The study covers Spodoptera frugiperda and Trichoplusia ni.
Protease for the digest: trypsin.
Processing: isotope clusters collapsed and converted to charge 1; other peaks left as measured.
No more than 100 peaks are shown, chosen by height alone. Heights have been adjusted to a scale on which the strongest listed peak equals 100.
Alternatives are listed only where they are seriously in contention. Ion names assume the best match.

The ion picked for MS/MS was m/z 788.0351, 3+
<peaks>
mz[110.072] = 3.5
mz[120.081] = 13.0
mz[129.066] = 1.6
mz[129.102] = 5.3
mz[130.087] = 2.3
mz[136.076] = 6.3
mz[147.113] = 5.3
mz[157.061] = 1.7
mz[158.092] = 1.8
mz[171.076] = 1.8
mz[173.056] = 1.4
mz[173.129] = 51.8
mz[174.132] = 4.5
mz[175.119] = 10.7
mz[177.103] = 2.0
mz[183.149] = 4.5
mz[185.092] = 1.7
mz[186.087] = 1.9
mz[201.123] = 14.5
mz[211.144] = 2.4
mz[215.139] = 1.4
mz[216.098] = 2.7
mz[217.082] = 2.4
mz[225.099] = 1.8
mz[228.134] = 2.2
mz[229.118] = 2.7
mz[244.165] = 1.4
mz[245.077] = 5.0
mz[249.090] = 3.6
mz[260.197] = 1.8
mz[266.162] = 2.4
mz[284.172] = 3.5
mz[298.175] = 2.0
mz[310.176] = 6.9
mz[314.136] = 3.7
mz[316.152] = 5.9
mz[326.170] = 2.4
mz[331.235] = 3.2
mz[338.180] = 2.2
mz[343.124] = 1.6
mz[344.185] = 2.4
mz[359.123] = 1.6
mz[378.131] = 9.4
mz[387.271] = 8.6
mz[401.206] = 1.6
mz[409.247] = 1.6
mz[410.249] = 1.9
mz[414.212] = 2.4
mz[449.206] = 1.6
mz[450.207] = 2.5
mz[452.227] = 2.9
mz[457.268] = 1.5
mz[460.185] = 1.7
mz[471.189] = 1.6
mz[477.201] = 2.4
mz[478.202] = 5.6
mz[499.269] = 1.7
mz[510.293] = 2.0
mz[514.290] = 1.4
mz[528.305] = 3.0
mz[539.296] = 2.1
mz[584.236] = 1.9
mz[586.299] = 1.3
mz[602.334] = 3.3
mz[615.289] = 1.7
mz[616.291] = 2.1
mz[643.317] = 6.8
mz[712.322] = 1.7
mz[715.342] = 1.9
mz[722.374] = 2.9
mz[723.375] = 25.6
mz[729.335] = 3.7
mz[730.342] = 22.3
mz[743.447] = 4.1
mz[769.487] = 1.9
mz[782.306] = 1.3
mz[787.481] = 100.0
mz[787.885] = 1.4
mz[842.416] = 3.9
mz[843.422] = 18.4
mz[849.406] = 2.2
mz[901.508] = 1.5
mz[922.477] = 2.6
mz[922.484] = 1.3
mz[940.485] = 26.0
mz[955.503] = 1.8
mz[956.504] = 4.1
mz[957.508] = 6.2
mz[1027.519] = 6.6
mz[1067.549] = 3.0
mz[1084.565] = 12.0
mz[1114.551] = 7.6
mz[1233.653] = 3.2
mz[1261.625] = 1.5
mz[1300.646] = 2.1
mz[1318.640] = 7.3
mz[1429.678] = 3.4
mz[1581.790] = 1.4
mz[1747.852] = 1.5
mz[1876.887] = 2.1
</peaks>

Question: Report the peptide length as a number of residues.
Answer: It has 23 residues.

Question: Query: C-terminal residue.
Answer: Lysine, written K.

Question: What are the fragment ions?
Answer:
- y1, 147.113
- y2, 284.172
- y5, 586.299
- y6, 643.317
- y7, 730.342
- y9, 940.485
- y10, 1027.519
- y11, 1114.551
- y12, 1261.625
- y13, 1318.640
- b2, 201.123
- b3, 316.152
- y1-H2O, 129.102
- y1-NH3, 130.087
- y2-H2O, 266.162
- y9-H2O, 922.477
- y14-NH3, 1429.678
- y14-NH3++, 715.342
- a2, 173.129
- internal-QG-CO, 158.092
- internal-PL-CO, 183.149
- internal-SP, 185.092
- internal-QG, 186.087
- internal-PL, 211.144
- internal-SQ, 216.098
- internal-DE-CO, 217.082
- internal-VQ, 228.134
- internal-LD, 229.118
- internal-DE, 245.077
- internal-SPL, 298.175
- internal-DEN, 359.123
- H immonium, 110.072
- F immonium, 120.081
- a2 M+1, 174.132

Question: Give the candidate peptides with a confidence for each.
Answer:
1. SLDENGNSVQGFSSPLSGSSQHK (0.99)

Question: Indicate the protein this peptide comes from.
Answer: SFRICE_000617 (SFRICE_000617, A0A2H1V105, Spodoptera frugiperda), residues 982 to 1004; the same sequence is also encoded elsewhere (other genes: 3).